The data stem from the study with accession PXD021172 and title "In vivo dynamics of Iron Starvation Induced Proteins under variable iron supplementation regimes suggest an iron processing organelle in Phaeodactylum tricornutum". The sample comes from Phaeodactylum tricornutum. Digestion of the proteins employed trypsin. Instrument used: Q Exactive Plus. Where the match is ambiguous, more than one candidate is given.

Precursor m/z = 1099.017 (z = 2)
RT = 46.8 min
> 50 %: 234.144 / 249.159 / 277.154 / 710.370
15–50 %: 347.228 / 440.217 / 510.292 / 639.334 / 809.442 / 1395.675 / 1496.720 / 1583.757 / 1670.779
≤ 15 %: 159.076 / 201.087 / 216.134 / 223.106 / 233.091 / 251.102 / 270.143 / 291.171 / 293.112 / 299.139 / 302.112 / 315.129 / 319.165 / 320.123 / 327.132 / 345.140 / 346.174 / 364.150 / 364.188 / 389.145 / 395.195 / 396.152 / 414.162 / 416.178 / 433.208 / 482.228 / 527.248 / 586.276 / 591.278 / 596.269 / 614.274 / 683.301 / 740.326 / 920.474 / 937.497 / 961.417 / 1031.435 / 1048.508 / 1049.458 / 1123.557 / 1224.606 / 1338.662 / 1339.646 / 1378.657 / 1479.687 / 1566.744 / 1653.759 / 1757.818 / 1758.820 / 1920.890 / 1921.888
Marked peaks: 234.144 is y2 +SK; 347.228 is y3 +I; 510.292 is y4 +Y; 639.334 is y5 +E; 710.370 is y6 +A; 809.442 is y7 +V; 937.497 is y8 +Q; 1123.557 is y9 +E(+57.02); 1224.606 is y10 +T; 1338.662 is y11 +N; 1395.675 is y12 +G; 1496.720 is y13 +T; 1583.757 is y14 +S; 1670.779 is y15 +S; 1757.818 is y16 +S; 1920.890 is y17 +Y; 277.154 is b2 +IY; 440.217 is b3 +Y; 527.248 is b4 +S; 216.134 is y2-H2O; 920.474 is y8-NH3; 1378.657 is y12-NH3; 1479.687 is y13-NH3; 1653.759 is y15-NH3; 596.269 is b5-H2O; 683.301 is b6-H2O; 249.159 is a2; 159.076 is int(TG); 201.087 is int(AE); 223.106 is int(YS-CO); 233.091 is int(YS-H2O); 251.102 is int(YS); 293.112 is int(EY); 299.139 is int(YY-CO); 315.129 is int(E(+57.02)Q); 327.132 is int(YY); 346.174 is int(YIS-H2O); 364.150 is int(AEY); 364.188 is int(YIS); 396.152 is int(YYS-H2O); 414.162 is int(YYS); 416.178 is int(TE(+57.02)Q); 1758.820 is y16 13C
Shortlist: {"IYYSSSTGNTE(+57.02)QVAEYISK": "90%"}
Molecular formula: C96H145N23O36
Calculated mass: 2196.0223 Da
Backbone bonds with an ion: 16 of 18
Neutral mass: 2196.019 Da
Stretches of unproven order: I1-Y2, S18-K19